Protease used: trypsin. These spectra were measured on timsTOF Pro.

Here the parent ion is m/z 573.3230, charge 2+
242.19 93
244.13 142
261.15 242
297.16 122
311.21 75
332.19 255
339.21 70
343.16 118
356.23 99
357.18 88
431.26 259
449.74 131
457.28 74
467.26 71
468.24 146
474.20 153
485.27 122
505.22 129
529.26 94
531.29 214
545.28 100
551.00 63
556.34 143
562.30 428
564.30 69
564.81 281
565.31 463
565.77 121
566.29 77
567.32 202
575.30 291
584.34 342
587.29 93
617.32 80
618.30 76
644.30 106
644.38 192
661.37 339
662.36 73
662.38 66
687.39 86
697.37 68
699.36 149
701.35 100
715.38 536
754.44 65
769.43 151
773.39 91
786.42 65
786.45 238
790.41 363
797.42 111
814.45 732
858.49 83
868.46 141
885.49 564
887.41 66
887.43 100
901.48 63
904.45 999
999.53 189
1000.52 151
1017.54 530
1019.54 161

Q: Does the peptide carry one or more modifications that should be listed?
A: No, none.

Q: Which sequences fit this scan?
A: KLNEVMVANK (0.99)

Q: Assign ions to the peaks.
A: 904.45 (y8); 814.45 (b7); 885.49 (b8); 715.38 (b6); 1017.54 (y9); 562.30 (y5); 790.41 (y7); 584.34 (b5); 661.37 (y6); 564.81 (prec-NH3^2+); 431.26 (y4); 332.19 (y3); 261.15 (y2); 786.45 (a7); 567.32 (b5-NH3); 999.53 (b9); 474.20 (int. NEVM); 1000.52 (y9-NH3); 468.24 (b4-NH3); 556.34 (a5); 244.13 (y2-NH3); 868.46 (b8-NH3); 485.27 (b4); 343.16 (int. NEV); 797.42 (b7-NH3); 545.28 (y5-NH3); 887.43 (y8-NH3); 356.23 (b3); 242.19 (b2); 773.39 (y7-NH3); 357.18 (int. LNE); 687.39 (a6); 457.28 (a4); 467.26 (b4-H2O); 697.37 (b6-H2O)